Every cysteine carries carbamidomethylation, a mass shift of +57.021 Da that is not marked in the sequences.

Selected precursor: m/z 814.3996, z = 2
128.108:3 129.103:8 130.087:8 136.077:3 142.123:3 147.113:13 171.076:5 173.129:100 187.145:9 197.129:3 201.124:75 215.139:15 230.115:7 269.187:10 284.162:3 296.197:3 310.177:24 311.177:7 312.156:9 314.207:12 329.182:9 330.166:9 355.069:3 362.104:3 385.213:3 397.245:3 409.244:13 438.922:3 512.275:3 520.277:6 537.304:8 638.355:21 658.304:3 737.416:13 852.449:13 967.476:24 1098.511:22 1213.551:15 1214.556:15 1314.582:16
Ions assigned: 173.13 a2; 201.12 b2; 310.18 y2; 967.48 y8; 1098.51 y9; 638.36 y5; 1314.58 y11; 1214.56 y10 isotope; 215.14 internal LT; 1213.55 y10; 737.42 y6; 409.24 y3; 147.11 y1; 852.45 y7; 314.21 b3; 312.16 internal LTD-H2O; 329.18 internal VTQ; 187.15 internal LT-CO; 330.17 internal LTD; 129.10 y1-H2O; 130.09 y1-NH3; 537.30 y4; 230.12 internal TQ; 520.28 y4-NH3; 197.13 internal LT-H2O; 296.20 b3-H2O; 512.28 b5-H2O; 397.25 b4-H2O; 136.08 Imm-Y; 362.10 internal DMD
Shortlist:
#1 SLLTDMDDVTQVYK (confidence 99%)
Theoretical neutral mass: 1626.7811 Da
Mass error: +2.2 ppm
Explained intensity: 92%
Stretches of unproven order: S1-L2

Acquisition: This sample is of Homo sapiens origin. For these spectra the fragmentation method was HCD.